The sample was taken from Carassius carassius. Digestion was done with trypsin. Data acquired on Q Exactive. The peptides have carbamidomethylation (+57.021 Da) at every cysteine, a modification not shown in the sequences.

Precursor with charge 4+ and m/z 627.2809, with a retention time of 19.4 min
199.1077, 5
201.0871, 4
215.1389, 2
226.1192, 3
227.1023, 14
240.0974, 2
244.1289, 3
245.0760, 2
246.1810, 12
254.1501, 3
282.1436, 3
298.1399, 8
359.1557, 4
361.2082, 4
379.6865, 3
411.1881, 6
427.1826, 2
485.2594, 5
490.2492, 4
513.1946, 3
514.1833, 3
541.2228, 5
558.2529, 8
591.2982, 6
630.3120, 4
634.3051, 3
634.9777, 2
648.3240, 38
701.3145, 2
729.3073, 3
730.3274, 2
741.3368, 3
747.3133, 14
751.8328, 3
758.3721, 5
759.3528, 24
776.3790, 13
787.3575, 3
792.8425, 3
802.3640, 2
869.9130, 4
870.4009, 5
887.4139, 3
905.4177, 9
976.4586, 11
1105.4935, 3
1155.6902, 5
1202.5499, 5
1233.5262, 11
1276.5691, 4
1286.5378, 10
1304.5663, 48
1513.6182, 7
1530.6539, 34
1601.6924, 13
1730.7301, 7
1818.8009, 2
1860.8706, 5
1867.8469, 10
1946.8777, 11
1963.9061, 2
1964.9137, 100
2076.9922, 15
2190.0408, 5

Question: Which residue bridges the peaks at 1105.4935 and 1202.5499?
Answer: A difference of 97.0564 is observed; it matches proline (P), residue mass 97.0528.

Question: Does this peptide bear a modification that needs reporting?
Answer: The answer is no.

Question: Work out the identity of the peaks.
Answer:
246.1810: y2
361.2082: y3
490.2492: y4
591.2982: y5
648.3240: y6
776.3790: y7
905.4177: y8
976.4586: y9
1105.4935: y10
1202.5499: y11
244.1289: b2
359.1557: b3
747.3133: b7
1233.5262: b11
1304.5663: b12
701.3145: b13++
1530.6539: b14
1601.6924: b15
1730.7301: b16
630.3120: y6-H2O
758.3721: y7-H2O
759.3528: y7-NH3
379.6865: y7-H2O++
887.4139: y8-H2O
226.1192: b2-H2O
227.1023: b2-NH3
729.3073: b7-H2O
1286.5378: b12-H2O
1513.6182: b14-NH3
792.8425: b15-NH3++
1276.5691: a12
201.0871: int EA
245.0760: int DE
298.1399: int APE
427.1826: int PEAE

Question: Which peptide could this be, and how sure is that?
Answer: {"DKDSSDVKDENAPEAEQGTEDVK": "confident, 99%"}

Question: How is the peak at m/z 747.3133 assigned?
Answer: m/z 747.3133 = b7; the first 7 residues (DKDSSDV), charge 1+.

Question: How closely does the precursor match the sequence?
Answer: m/z calculated: 627.2820. Resulting error: -1.8 ppm.

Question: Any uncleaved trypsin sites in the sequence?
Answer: 2 altogether: after K2 and K8.